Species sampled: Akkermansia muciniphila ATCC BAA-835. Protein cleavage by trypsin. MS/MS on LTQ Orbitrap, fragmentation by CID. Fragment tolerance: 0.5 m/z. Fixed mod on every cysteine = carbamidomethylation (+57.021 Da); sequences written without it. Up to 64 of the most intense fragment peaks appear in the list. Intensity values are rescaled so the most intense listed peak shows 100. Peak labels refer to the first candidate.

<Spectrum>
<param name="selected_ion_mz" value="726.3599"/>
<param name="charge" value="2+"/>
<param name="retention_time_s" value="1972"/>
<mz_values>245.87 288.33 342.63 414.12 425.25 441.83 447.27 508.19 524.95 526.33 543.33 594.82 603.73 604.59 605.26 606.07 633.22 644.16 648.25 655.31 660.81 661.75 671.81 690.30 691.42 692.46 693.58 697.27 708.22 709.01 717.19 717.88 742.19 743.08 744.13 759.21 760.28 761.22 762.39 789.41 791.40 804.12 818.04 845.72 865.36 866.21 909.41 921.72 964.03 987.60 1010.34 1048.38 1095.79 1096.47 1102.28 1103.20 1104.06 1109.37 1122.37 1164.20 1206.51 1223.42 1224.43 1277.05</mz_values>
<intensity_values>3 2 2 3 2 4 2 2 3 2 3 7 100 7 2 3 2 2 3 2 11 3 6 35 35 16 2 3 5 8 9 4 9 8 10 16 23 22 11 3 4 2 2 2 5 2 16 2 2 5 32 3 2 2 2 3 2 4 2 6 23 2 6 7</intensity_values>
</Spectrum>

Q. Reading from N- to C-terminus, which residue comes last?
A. R (arginine).

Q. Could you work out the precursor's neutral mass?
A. 1450.705 Da, the result of (m/z minus 1.00728) times 2.

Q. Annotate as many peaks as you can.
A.
- y5, 648.25
- y7, 909.41
- y8, 1010.34
- y9, 1109.37
- y10, 1206.51
- y10++, 603.73
- y11++, 660.81
- b2, 245.87
- b5, 543.33
- b6, 690.30
- b7, 804.12
- b4-NH3, 425.25
- b5-NH3, 526.33
- b9-NH3, 1048.38
- a4, 414.12
- parent-H2O++, 717.19

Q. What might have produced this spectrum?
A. MNPVTFNCTVLR (firm)

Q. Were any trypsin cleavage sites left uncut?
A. Zero.

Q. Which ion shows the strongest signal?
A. For m/z 603.73, the assignment is y10++: the last 10 residues (PVTFNCTVLR), charge 2+.